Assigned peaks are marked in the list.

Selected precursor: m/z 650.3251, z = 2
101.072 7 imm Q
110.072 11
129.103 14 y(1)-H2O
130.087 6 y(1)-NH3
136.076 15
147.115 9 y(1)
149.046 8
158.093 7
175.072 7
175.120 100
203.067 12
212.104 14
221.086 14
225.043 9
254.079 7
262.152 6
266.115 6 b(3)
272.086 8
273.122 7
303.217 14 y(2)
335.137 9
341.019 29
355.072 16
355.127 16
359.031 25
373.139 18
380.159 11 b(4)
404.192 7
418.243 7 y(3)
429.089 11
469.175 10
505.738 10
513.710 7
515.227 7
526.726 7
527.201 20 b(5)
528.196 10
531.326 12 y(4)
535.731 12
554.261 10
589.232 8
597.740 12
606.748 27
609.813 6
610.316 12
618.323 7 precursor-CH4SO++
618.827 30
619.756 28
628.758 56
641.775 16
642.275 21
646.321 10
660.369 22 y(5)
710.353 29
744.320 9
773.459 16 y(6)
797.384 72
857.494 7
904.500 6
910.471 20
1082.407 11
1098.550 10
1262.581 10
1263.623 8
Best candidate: [Gln->pyro-Glu]-QGPNM[Oxidation]LEIDRK
Certainty: 90%
Elemental formula: C54H90N16O19S
Calculated monoisotopic mass: 1298.6289 Da
Precursor error: +5.2 ppm
From protein: Large ribosomal subunit protein mL38 (MRPL35, Q06678)
Precursor neutral mass: 1298.636 Da
Stretches of unproven order: Q1-P3

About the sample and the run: Organism(s): Saccharomyces cerevisiae. Sample conditions: material: mitochondria; genotype: fmp40 deletion; method: Orbitrap Exploris 480, DDA positive mode. Digestion was done with trypsin. The experiment used HCD for fragmentation.